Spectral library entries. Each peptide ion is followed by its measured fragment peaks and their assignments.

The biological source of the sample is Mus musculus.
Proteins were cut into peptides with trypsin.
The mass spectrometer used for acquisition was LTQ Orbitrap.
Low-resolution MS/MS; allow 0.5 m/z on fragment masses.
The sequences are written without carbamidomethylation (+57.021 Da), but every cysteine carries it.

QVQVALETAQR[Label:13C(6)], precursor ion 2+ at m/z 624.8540
309.3 : 31 "y2"
339.3 : 45 "b3-NH3"
380.3 : 35 "y3"
438.3 : 53 "b4-NH3"
481.4 : 102 "y4"
509.3 : 196 "b5-NH3"
522.3 : 37
526.4 : 31 "b5"
530.5 : 33
552.4 : 56
575.5 : 89
576.4 : 26
584.6 : 22
589.0 : 43
593.3 : 25 "y5-NH3"
602.6 : 25
606.7 : 98
607.6 : 73
609.5 : 22
610.4 : 169 "y5"
612.3 : 24
615.2 : 187
616.0 : 999 "precursor-H2O++"
647.3 : 22
697.5 : 38
718.0 : 21
718.9 : 22
723.4 : 156 "y6"
726.4 : 33
751.3 : 30
760.5 : 30
761.5 : 25
768.4 : 34 "b7"
794.5 : 178 "y7"
821.6 : 23
869.5 : 26 "b8"
893.5 : 57 "y8"
905.3 : 24
1021.5 : 93 "y9"
1068.6 : 23 "b10"
Certainty: near certain, 99%

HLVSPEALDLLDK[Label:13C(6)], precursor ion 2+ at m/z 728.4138
223.3 : 60 "a2"
250.2 : 61 "y2-H2O"
251.1 : 337 "b2"
299.1 : 72
332.1 : 238 "b3-H2O"
350.2 : 76 "b3"
363.2 : 79 "y3-H2O"
412.1 : 140
419.2 : 59 "b4-H2O"
437.3 : 83 "b4"
494.4 : 112 "y4"
511.3 : 81
651.9 : 62
661.4 : 222
685.5 : 245
693.2 : 95
710.4 : 311
711.5 : 112
715.2 : 79
716.4 : 196 "b7-H2O"
718.6 : 119
719.5 : 285 "precursor-H2O++"
746.4 : 81
818.7 : 60
826.0 : 193
889.8 : 91
935.4 : 60
958.4 : 65
962.3 : 171 "b9"
1018.8 : 76
1019.6 : 286 "y9"
1091.5 : 182
1092.6 : 96
1105.7 : 113
1106.5 : 599 "y10"
1188.5 : 100 "b11"
1203.8 : 86
1204.9 : 450
1205.6 : 999 "y11"
1318.6 : 93 "y12"
Certainty: near certain, 99%

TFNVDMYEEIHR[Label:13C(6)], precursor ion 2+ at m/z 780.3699
378.2 : 132
431.6 : 148
549.3 : 118 "a5"
559.1 : 125
560.3 : 237 "y4 or b5-NH3"
561.4 : 125
604.5 : 173
606.3 : 118
656.3 : 555 "y10++"
657.0 : 198
673.9 : 159
676.1 : 134
689.4 : 378 "y5"
707.7 : 129
732.5 : 117
734.9 : 148
736.5 : 252
737.4 : 999
741.6 : 258
755.4 : 128
761.3 : 405
762.5 : 425
763.2 : 445
771.1 : 262
771.7 : 231 "precursor-H2O++"
852.4 : 794 "y6"
853.5 : 197 "y6 13C"
982.8 : 121
983.5 : 334 "y7"
984.6 : 278
1018.4 : 140
1025.2 : 148
1098.8 : 803 "y8"
1099.5 : 234
1197.6 : 117 "y9"
1198.5 : 121
1233.4 : 138
1311.8 : 290 "y10"
1312.7 : 147 "y10 13C"
1380.6 : 192
Certainty: near certain, 99%

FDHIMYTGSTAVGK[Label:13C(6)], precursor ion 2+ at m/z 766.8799
382.3 : 145 "b3-H2O"
400.3 : 253
485.3 : 112 "a4"
495.4 : 125 "b4-H2O"
513.3 : 261 "b4"
568.3 : 88 "y6"
625.4 : 168 "y7"
635.8 : 705 "y12++"
636.6 : 104
644.2 : 291 "b5"
659.0 : 145
694.4 : 276
695.2 : 332
721.9 : 92
723.6 : 182
724.5 : 317
726.6 : 286 "y8"
727.4 : 212
730.0 : 97
731.0 : 595
734.8 : 88
735.9 : 127
739.4 : 93
742.8 : 127
748.4 : 375
749.3 : 415
750.4 : 220
753.4 : 102
754.6 : 119
757.4 : 192
758.1 : 857 "precursor-H2O++"
807.3 : 193 "b6"
889.4 : 470 "y9"
890.5 : 108 "y9 13C"
908.4 : 96 "b7"
1019.9 : 277
1020.6 : 999 "y10"
1021.5 : 114 "y10 13C"
1133.5 : 247 "y11"
1323.5 : 234 "b12"
Certainty: near certain, 99%